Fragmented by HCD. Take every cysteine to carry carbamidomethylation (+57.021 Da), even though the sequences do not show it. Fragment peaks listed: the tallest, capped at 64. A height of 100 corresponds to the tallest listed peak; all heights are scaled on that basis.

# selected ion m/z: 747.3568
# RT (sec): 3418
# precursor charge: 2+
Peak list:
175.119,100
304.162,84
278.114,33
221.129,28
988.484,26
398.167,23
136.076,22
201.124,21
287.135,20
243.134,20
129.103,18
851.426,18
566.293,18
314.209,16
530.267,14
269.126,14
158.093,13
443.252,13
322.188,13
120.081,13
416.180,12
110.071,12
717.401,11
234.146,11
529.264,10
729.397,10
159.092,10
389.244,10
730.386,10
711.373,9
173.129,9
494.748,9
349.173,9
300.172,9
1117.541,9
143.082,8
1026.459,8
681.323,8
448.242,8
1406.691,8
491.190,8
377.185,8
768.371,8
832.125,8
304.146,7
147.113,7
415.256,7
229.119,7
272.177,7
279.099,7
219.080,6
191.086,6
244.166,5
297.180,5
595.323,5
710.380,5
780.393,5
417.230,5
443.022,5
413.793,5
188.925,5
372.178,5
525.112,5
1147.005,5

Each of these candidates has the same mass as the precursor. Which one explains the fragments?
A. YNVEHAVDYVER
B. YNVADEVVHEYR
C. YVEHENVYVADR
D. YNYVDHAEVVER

The answer is A, YNVEHAVDYVER.

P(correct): 99%
Peak identities: 110.071 [immonium H], 136.076 [immonium Y], 158.093 [y1-NH3+], 175.119 [y1+], 201.124 [VE-CO internal], 229.119 [VE internal], 278.114 [b2+], 279.099 [DY internal], 287.135 [y2-NH3+], 304.162 [y2+], 377.185 [b3+], 494.748 [y8++], 566.293 [y4+], 681.323 [y5+], 780.393 [y6+], 851.426 [y7+], 988.484 [y8+], 1117.541 [y9+]